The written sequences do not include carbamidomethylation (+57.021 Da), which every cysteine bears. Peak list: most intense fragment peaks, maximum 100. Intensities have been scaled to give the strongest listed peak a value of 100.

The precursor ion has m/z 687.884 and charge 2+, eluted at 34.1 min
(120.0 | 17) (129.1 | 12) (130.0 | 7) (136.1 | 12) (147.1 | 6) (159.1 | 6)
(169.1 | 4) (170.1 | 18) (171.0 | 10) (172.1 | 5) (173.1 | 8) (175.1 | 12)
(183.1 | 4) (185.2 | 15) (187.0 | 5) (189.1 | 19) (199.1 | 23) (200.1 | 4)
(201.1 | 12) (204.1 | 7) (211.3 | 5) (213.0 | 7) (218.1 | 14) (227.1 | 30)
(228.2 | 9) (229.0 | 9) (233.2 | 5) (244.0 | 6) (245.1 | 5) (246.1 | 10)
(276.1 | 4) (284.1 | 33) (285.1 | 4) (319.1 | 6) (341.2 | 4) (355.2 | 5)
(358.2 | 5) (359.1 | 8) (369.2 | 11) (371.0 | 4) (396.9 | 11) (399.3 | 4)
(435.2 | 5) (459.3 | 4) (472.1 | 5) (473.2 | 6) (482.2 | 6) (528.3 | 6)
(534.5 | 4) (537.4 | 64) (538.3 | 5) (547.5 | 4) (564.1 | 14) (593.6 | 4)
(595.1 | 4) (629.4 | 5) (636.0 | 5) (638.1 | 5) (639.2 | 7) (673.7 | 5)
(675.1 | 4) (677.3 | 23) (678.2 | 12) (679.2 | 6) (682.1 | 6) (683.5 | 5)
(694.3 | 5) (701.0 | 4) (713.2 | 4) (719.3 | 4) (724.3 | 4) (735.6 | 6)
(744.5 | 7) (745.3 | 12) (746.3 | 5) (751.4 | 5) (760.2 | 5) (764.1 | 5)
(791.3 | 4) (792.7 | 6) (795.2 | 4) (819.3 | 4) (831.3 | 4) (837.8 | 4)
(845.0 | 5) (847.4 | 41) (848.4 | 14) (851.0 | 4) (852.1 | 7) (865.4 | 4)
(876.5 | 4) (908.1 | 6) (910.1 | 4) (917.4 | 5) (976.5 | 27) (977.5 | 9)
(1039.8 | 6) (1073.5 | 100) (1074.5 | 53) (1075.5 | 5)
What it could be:
- TSIPEGILEFIR (0.99)
Modifications: none; Molecular formula: C63H103N15O19; Theoretical neutral mass: 1373.7555 Da; Matched intensity: 44%; Cleavages seen: 7 of 11; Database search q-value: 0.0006; Source protein: General transcription and DNA repair factor IIH helicase/translocase subunit XPB (hay, Q02870); Protein positions: 156-167; Taxon: Drosophila melanogaster; Neutral mass: 1373.753 Da
Ions assigned:
175.1 → y1
435.2 → y3
677.3 → y5
847.4 → y7
976.5 → y8
1073.5 → y9
537.4 → y9(2+)
189.1 → b2
399.3 → b4
528.3 → b5
284.1 → b3-H2O
120.0 → imm F
678.2 → y5 isotope
848.4 → y7 isotope
977.5 → y8 isotope
1074.5 → y9 isotope

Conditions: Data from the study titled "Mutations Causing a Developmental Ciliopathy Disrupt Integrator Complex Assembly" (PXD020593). Species in the dataset: Drosophila melanogaster and Homo sapiens. Conditions of this sample: strain: S2. The enzyme used for digestion was trypsin. Instrument for these spectra: Orbitrap Fusion. Low-resolution MS/MS; allow 0.5 m/z on fragment masses.